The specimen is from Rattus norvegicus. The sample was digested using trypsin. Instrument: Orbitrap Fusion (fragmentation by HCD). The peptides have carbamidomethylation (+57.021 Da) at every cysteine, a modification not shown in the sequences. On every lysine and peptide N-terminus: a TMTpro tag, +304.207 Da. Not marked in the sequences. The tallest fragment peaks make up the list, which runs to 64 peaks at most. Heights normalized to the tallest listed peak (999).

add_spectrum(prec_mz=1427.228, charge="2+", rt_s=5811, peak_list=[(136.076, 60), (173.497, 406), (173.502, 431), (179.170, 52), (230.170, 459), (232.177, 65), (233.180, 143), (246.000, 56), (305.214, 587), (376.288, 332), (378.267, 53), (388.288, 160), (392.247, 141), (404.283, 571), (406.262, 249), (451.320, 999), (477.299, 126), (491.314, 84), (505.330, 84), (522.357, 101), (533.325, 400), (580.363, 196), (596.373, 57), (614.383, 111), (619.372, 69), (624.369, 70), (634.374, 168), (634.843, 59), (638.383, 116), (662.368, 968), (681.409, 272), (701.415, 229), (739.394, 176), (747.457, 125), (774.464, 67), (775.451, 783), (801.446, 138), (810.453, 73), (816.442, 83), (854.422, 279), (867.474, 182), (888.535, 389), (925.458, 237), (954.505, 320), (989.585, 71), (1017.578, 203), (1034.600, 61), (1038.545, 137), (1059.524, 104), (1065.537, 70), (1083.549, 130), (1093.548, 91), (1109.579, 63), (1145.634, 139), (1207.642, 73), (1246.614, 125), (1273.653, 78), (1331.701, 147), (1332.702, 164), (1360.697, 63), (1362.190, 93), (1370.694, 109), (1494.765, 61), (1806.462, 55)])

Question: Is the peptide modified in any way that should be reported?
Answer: Modifications to report: none.

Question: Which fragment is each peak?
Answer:
451.320 y1 +K
580.363 y2 +E
681.409 y3 +T
810.453 y4 +E
867.474 y5 +G
954.505 y6 +S
1083.549 y7 +E
1246.614 y8 +Y
404.283 b1 +V
533.325 b2 +E
662.368 b3 +E
775.451 b4 +I
888.535 b5 +L
1017.578 b6 +E
1145.634 b7 +Q
1331.701 b9 +AD
1494.765 b10 +Y
1065.537 y7-H2O
376.288 a1
505.330 a2
634.374 a3
747.457 a4
989.585 a6
136.076 imm(Y)
305.214 intact tag
1332.702 b9 isotope

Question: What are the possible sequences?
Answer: VEEILEQADYLYESGETEK
Match confidence: 0.99
Lower-ranked matches: none found

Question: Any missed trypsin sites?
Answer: No site was missed.

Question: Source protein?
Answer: Regulator of microtubule dynamics protein 1 (Rmdn1, Q4G069), residues 83 to 101.

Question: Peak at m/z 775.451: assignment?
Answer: Ion b4 is the peak at m/z 775.451: the first 4 residues (VEEI), charge 1+.

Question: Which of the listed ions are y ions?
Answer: y1, y2, y3, y4, y5, y6, y7 and y8.